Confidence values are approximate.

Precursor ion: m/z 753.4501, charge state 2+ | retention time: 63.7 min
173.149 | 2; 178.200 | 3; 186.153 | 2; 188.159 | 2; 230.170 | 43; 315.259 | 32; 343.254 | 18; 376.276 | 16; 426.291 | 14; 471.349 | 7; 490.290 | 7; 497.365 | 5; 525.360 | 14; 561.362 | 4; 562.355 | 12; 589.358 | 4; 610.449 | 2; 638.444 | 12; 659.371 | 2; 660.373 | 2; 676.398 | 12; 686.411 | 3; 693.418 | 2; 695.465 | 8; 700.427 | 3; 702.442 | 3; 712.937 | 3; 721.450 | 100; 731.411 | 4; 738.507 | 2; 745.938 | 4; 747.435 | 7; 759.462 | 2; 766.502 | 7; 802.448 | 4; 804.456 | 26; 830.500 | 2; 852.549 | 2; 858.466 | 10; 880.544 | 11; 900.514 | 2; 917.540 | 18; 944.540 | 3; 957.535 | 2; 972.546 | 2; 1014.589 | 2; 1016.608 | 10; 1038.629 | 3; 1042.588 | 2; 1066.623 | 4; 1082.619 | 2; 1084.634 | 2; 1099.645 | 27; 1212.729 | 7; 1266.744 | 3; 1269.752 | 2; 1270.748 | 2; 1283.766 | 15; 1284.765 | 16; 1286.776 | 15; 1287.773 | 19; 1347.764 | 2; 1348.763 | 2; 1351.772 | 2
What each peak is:
whole tag 230.170
a1 315.259
b1 343.254
y1 376.276
b2-CH4SO 426.291
b2 490.290
b3-CH4SO 525.360
a3 561.362
y2 562.355
b3 589.358
b4-CH4SO 638.444
y3-NH3 659.371
y3 676.398
b5-CH4SO 695.465
b4 702.442
parent-CH4SO^2+ 721.450
y4 747.435
b5 759.462
b6-CH4SO 766.502
y5 804.456
b6 830.500
b7-CH4SO 880.544
y6-NH3 900.514
y6 917.540
b7 944.540
y7 1016.608
b8-CH4SO 1066.623
y8-CH4SO 1099.645
Candidate sequences: {"(tmt)-IM(ox)VLGANWK(tmt)": "99%"}
Calculated monoisotopic mass: 1504.8842 Da
Mass error: +1.0 ppm
Matched intensity: 72%
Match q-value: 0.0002
Protein match: SEC14-like protein 2 (Sec14l2, Q99J08)
Residues: 217-225
Neutral mass: 1504.886 Da
Residues the ladder does not order: none

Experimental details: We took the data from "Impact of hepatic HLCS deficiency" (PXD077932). Sample origin: Mus musculus. Sample details: run type: fraction series; material: liver; genotype: Hlcs floxed; time: 24 h fasted; tmt mix: eGFP-injected control and iCre-injected Hlcs liver knockout; fraction: 24. Enzymatic digestion was performed using trypsin. Spectra from Orbitrap Fusion Lumos, fragmentation method HCD.